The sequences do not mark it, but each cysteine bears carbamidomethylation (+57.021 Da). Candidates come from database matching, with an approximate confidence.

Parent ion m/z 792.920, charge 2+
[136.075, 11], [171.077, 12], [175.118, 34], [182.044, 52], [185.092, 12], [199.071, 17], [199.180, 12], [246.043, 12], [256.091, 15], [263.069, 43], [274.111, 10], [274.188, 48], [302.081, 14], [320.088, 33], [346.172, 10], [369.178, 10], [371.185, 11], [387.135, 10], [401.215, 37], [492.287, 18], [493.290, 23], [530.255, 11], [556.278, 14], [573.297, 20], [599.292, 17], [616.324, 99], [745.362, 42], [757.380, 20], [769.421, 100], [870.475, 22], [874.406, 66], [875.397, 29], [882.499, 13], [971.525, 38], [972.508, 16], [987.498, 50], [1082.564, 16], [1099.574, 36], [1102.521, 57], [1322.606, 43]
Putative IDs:
1. VGDTLQTLNLEPER - 0.90
Modifications: none
Molecular formula: C67H113N19O25
Share of listed intensity explained: 19%
Bond coverage: 7 of 13
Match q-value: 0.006
Residues whose order the peaks leave open: V1-L5, N9-L10, P12-E13
Interpreted peaks:
175.12: y1
401.22: y3
530.26: y4
757.38: y6
870.48: y7
971.53: y8
1082.56: y9-NH3
1099.57: y9

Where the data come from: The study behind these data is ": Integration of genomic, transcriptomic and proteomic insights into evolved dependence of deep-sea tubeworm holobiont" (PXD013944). Conditions of this sample: organism: Paraescarpia echinospica with endosymbiont; material: trophosome; setting: deep-sea cold seep. Digestion of the proteins employed trypsin. What were the spectra measured on? LTQ Orbitrap.